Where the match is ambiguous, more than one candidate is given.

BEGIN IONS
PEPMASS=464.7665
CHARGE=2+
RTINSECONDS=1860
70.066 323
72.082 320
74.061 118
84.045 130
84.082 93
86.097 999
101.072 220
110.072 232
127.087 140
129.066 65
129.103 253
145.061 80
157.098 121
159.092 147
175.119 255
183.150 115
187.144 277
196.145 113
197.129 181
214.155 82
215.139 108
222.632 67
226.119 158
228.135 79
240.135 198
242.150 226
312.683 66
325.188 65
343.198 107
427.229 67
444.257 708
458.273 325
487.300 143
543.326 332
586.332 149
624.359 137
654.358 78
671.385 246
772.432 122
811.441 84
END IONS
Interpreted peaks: 175.119: y1, 444.257: y4, 222.632: y4^2, 543.326: y5, 671.385: y6, 145.061: b1, 427.229: y4-NH3, 654.358: y6-NH3, 240.135: b2-H2O, 197.129: internal-VP, 214.155: internal-LQ-CO, 228.135: internal-QV, 242.150: internal-LQ, 325.188: internal-QVP, 70.066: imm(P), 72.082: imm(V), 74.061: imm(T), 84.045: imm(Q-NH3), 86.097: imm(L/I), 101.072: imm(Q)
Peptide call: [Carbamyl]-TLQVPTAR [good]
Modifications: carbamylation on the N-terminus
Molecular formula: C39H69N13O13
Neutral mass: 927.518 Da

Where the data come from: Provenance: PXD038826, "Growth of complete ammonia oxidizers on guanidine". In terms of species, the sample is from Candidatus Nitrospira inopinata. enzyme=trypsin. For these measurements the instrument was Q Exactive HF and fragmentation was done by HCD.